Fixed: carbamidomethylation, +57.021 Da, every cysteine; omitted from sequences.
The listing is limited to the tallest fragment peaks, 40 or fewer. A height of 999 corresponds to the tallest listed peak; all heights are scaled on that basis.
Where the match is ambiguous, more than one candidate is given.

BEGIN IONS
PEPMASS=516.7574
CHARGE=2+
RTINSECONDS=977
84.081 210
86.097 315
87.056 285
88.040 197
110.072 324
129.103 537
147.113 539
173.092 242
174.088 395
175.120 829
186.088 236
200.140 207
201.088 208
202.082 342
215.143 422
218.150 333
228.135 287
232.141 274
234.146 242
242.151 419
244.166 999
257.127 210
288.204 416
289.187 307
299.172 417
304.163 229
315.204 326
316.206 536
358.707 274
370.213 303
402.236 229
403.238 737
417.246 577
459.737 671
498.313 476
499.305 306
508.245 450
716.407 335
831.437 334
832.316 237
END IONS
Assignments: 175.120 [y1 +R] | 304.163 [y2 +E] | 417.246 [y3 +L] | 716.407 [y6 +NGK] | 358.707 [y6 2+] | 831.437 [y7 +D] | 459.737 [y8 2+ +S] | 202.082 [b2 +NS] | 87.056 [a1] | 174.088 [a2] | 508.245 [p-NH3 2+] | 84.081 [K-NH3 immonium] | 86.097 [L/I immonium] | 88.040 [D immonium]
Suggested sequence: NSDNGKLER
Match confidence: 99%
Modifications: none
Chemical formula: C40H69N15O17
Matched intensity: 36%
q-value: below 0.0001
Species: Ectocarpus siliculosus
Measured neutral mass: 1031.500 Da

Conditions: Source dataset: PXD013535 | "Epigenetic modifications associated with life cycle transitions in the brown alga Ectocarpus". The sample was obtained from Ectocarpus siliculosus. The sample: strain: Ec32; material: histones from isolated nuclei; extract: acid-extracted histones, SDS-PAGE gel band, protease digest. The proteins had been digested by trypsin. Measured on Q Exactive HF-X (HCD).